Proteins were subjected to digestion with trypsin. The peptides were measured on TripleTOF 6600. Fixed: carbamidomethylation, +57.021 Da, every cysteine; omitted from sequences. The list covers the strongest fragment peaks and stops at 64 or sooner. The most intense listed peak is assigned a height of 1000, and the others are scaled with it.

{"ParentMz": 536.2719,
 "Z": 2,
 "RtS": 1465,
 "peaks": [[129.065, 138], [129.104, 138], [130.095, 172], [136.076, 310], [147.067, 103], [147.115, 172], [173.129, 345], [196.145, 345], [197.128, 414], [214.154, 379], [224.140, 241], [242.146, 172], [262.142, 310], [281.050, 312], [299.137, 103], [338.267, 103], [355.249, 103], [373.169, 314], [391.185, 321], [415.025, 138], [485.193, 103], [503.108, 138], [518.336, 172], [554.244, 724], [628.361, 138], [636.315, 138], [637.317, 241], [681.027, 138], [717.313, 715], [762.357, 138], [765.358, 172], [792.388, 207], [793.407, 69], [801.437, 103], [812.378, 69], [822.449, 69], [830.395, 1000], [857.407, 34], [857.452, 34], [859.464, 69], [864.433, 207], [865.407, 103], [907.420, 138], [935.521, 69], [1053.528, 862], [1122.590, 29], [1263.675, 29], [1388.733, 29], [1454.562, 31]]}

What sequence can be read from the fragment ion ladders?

A neutral mass of 1070.529 Da follows from the precursor at m/z 536.2719 with charge 2+.

The y ladder begins at 19.018 (water plus a proton) and is read from the C-terminus:
y1 147.115: +128.097 = K
y2 262.142: +115.027 = D
y3 391.185: +129.043 = E
y4 554.244: +163.059 = Y
y5 717.313: +163.069 = Y
y6 830.395: +113.082 = L/I
Beyond the last y ion, up to the whole peptide (MH+): 241.14 = tentatively L/I + Q, order unknown

The steps fix [241.14]LYYEDK, where a mass stands for residues that they leave open. L stands for leucine or isoleucine, which have the same mass.

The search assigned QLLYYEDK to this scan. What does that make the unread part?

241.14 = QL (calculated 241.143)
Calculated mass 1070.528 Da; observed 1070.529 Da.

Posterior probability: 99%
Identified fragments: 830.395 -> y_6; 554.244 -> y_4; 717.313 -> y_5; 214.154 -> a_2; 391.185 -> y_3; 373.169 -> y_3-H2O; 136.076 -> imm Y; 262.142 -> y_2; 224.140 -> b_2-H2O; 792.388 -> b_6-H2O; 147.115 -> y_1; 242.146 -> b_2; 129.104 -> y_1-H2O; 907.420 -> b_7-H2O; 812.378 -> y_6-H2O